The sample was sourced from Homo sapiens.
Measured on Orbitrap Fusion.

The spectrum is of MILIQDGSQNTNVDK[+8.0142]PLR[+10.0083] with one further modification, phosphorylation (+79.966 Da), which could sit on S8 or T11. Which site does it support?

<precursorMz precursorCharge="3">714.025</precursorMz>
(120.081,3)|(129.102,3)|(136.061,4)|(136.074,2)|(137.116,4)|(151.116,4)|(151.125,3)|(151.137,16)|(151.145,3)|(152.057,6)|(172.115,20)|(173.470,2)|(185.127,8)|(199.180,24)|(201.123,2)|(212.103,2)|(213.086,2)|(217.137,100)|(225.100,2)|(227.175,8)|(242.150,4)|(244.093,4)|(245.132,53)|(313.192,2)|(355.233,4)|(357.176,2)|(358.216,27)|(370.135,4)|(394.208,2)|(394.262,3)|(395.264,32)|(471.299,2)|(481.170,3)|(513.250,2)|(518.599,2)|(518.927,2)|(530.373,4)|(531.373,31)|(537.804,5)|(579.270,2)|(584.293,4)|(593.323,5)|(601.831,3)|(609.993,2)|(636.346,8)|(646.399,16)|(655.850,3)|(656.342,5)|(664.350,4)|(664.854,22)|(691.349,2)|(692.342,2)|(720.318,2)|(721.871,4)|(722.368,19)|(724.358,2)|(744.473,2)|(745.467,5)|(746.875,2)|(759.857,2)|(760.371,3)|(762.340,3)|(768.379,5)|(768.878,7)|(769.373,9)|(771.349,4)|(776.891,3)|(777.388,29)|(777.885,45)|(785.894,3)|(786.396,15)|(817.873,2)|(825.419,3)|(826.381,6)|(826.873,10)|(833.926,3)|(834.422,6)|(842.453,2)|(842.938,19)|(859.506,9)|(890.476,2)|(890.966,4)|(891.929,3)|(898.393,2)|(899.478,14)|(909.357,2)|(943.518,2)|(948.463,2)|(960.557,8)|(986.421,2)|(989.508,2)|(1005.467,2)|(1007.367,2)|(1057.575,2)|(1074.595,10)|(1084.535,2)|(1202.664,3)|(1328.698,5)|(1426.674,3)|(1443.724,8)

It is on S8, making the peptide MILIQDGS[+79.9663]QNTNVDK[+8.0142]PLR[+10.0083]. ion(s): y9++ at 537.804, y8+ at 960.557 and y9+ at 1074.595 | fits: S8 | does not fit: T11.

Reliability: 99%
Assigned peaks: y1+ (185.127); IL-CO internal (199.180); a2+ (217.137); IL internal (227.175); IQ internal (242.150); QD internal (244.093); b2+ (245.132); LIQ internal (355.233); IQD internal (357.176); b3+ (358.216); y3+ (395.264); b4+ (471.299); y4+ (531.373); y9++ (537.804); y10-NH3++ (593.323); y10++ (601.831); y11-H3PO4++ (636.346); y5+ (646.399); y12-H3PO4++ (664.854); y13-H3PO4++ (722.368); y6+ (745.467); y13++ (771.349); y14-H3PO4++ (786.396); y14-H2O++ (826.381); y14-NH3++ (826.873); y15-H3PO4++ (842.938); y7+ (859.506); y15++ (891.929); y16-H3PO4++ (899.478); y16++ (948.463); y8+ (960.557); y9-NH3+ (1057.575); y9+ (1074.595); y10+ (1202.664); y12-H3PO4+ (1328.698); y12+ (1426.674); y13-H3PO4+ (1443.724)